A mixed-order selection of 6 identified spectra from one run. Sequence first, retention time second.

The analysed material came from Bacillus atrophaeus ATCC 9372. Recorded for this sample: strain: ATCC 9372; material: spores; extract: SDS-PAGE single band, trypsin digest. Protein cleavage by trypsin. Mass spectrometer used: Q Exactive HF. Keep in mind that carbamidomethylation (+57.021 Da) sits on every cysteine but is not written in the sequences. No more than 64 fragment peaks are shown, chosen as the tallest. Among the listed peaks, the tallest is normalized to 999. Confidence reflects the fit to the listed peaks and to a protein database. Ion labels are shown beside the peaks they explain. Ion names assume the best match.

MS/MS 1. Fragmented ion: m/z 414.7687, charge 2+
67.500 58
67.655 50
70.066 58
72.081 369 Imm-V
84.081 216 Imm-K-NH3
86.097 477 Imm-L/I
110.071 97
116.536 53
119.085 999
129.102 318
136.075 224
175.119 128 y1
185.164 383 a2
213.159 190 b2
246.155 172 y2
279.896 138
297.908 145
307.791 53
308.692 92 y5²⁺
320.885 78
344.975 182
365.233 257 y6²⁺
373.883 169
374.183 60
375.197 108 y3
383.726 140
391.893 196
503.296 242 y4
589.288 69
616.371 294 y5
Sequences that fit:
* VLLKEAR (prob. 99%)
Recorded at 22.3 min

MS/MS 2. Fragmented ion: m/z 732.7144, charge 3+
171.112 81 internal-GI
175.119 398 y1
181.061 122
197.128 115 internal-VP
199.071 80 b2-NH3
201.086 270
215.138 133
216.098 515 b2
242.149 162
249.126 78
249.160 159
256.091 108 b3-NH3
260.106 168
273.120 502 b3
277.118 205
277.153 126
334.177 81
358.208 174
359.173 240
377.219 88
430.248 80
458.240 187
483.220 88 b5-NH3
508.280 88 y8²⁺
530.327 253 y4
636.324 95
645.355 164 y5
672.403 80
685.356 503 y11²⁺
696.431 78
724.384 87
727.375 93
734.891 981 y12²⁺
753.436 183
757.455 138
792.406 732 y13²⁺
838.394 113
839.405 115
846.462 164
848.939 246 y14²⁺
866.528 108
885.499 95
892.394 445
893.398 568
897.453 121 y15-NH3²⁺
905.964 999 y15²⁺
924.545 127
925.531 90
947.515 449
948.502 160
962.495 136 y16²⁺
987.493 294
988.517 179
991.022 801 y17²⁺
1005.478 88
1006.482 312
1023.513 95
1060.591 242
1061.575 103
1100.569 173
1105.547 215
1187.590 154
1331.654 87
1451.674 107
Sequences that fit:
* SQGINIDVPQERVDDLIER (prob. 99%)
Looks chimeric with: AGMVVIPCSEMLR [z=2] - b3 260.11; b4 359.17; b5 458.24; y7 892.39; y8 1005.48
Recorded at 99.6 min

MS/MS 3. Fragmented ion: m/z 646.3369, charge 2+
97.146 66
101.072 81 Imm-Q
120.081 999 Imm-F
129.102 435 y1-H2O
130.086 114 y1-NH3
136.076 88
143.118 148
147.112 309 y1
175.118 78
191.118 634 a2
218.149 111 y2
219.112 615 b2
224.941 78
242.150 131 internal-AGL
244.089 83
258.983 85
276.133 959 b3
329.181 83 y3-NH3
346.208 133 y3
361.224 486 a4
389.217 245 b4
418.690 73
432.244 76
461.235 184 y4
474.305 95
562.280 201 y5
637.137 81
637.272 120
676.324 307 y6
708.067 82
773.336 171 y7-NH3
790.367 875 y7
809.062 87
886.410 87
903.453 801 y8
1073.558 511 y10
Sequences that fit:
* FAGLINNTDQAK (prob. 99%)
Recorded at 61.4 min

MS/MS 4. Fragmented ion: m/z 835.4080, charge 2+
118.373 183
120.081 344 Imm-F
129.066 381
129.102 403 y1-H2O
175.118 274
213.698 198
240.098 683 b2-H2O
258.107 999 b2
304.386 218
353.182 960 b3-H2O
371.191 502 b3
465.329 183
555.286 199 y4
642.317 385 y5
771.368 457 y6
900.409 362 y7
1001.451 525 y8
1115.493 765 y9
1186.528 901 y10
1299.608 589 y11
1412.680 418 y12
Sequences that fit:
* EQLLANTEESNFFK (prob. 99%)
Recorded at 98.6 min

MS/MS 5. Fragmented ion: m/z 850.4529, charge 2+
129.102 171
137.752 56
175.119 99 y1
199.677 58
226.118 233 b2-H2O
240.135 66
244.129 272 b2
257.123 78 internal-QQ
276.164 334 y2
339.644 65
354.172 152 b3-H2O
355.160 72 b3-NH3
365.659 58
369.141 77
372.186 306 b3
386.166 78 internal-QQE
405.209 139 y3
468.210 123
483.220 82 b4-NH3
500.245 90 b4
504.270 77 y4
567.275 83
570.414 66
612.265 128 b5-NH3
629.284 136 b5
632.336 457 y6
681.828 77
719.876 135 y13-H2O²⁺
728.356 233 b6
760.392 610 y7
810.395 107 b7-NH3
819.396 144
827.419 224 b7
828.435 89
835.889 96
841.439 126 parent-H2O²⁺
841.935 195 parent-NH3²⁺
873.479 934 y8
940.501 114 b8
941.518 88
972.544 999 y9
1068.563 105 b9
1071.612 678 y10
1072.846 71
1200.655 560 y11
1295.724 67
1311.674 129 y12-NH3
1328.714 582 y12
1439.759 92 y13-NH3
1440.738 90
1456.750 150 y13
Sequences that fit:
* DKQQEVVIQGAVETR (prob. 99%)
Recorded at 54.8 min

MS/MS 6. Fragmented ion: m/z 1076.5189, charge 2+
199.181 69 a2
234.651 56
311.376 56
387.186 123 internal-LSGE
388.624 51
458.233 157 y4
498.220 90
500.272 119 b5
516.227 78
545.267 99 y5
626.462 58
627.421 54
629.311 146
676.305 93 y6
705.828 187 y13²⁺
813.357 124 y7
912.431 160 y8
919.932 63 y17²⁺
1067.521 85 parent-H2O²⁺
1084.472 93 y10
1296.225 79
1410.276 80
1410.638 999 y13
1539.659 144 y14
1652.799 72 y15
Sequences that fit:
* ILSGELEPQTGDVHMSPGER (prob. 99%)
Recorded at 72.0 min